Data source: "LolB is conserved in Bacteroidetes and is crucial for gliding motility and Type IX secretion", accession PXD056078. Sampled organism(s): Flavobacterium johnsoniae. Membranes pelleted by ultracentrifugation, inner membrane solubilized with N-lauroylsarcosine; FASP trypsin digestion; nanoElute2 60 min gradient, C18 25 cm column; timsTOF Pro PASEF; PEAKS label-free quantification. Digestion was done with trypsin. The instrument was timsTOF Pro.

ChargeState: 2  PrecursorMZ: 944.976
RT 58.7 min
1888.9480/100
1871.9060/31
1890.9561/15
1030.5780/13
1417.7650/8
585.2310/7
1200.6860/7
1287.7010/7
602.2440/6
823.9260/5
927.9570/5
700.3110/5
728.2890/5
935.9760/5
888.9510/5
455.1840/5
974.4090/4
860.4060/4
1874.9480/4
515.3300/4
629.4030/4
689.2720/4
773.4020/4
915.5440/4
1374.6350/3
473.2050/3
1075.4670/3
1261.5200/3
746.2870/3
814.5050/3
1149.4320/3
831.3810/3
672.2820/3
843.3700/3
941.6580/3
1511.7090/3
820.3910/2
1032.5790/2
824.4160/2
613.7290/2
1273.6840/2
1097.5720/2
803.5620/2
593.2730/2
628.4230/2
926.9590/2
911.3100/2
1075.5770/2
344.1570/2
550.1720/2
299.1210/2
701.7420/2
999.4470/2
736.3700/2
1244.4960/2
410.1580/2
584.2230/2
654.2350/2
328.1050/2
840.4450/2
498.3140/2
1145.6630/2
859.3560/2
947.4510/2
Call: NGATEESGLDTWLNLLR [almost certain, 99%]
Cleavages seen: 11 of 16 | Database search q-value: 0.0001 | Order taken from the database: N1-A3, N14-R17
Assignments: [(515.33, "y4"), (628.42, "y5"), (814.51, "y6"), (915.54, "y7"), (1030.58, "y8"), (1200.69, "y10"), (1287.70, "y11"), (773.40, "y13 2+"), (823.93, "y14 2+"), (344.16, "b4"), (473.21, "b5"), (602.24, "b6"), (689.27, "b7"), (746.29, "b8"), (974.41, "b10"), (1075.47, "b11"), (1261.52, "b12"), (1374.64, "b13"), (455.18, "b5-H2O"), (584.22, "b6-H2O"), (728.29, "b8-H2O"), (1244.50, "b12-NH3"), (935.98, "prec-H2O 2+"), (1888.95, "prec")]